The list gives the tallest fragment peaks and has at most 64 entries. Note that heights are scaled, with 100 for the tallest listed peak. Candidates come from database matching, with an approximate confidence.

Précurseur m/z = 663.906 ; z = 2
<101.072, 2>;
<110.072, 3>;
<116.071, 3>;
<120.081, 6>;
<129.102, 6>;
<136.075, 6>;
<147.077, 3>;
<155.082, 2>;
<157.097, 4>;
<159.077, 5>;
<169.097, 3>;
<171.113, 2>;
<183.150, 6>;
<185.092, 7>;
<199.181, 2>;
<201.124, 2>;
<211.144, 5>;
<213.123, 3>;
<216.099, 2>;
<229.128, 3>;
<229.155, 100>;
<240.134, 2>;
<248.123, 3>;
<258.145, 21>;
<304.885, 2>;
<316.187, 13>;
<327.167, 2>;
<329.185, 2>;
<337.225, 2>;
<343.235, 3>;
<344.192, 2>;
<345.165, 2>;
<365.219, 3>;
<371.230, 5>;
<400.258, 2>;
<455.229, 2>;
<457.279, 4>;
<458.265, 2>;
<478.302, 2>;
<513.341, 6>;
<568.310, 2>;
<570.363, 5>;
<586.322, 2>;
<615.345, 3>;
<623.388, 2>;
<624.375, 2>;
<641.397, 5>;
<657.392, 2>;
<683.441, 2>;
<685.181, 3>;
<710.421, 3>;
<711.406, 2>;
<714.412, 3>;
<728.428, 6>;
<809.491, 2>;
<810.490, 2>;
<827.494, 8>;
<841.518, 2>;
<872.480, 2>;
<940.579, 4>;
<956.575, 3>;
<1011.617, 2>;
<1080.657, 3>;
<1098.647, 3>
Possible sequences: {"SGLLSQKLIASPL": "low, 50%", "SGLISQKLIASPL": "low, 50%"}
Fragment ions for the first candidate:
| m/z | ion |
|---|---|
| 101.072 | immonium Q |
| 157.097 | internal SP-CO |
| 159.077 | internal AS |
| 171.113 | internal GL |
| 185.092 | internal SP |
| 201.124 | internal LS |
| 211.144 | y2-H2O |
| 216.099 | internal SQ |
| 229.155 | y2 |
| 240.134 | b3-H2O |
| 258.145 | b3 |
| 316.187 | y3 |
| 343.235 | a4 |
| 344.192 | internal SQK |
| 371.230 | b4 |
| 457.279 | internal LSQK |
| 458.265 | b5 |
| 568.310 | b6-H2O |
| 586.322 | b6 |
| 714.412 | b7 |
| 809.491 | b8-H2O |
| 827.494 | b8 |
| 940.579 | b9 |
| 956.575 | y9 |
| 1011.617 | b10 |
| 1080.657 | b11-H2O |
| 1098.647 | b11 |

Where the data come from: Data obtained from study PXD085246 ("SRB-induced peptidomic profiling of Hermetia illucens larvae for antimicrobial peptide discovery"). The sample material stems from Hermetia illucens. Sample conditions: material: whole larvae; time: fifth-instar larvae, 24 h after challenge; treatment: untreated control; extract: 8 M urea lysate, ultrafiltration filtrate (peptides). Take into account that no protease digestion was applied to these peptides. How were the spectra acquired? On Q Exactive HF-X, using HCD.